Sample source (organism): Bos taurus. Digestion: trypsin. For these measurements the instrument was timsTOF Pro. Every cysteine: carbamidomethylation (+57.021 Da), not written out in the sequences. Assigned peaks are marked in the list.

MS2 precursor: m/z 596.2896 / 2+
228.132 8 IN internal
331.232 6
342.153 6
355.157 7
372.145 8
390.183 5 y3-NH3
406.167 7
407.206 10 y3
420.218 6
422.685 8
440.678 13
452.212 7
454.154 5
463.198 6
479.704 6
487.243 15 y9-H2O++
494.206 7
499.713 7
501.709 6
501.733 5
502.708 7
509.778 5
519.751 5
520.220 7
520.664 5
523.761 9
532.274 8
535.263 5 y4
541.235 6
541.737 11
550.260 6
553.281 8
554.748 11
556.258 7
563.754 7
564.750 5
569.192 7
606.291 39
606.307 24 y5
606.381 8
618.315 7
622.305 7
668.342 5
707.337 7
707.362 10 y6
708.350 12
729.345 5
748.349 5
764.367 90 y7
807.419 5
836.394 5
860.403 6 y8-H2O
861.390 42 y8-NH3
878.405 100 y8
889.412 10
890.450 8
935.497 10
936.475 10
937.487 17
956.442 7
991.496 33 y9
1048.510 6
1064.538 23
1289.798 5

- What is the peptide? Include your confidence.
  AEINGTAQTMR - 99%

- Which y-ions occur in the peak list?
  y3, y4, y5, y6, y7, y8 and y9.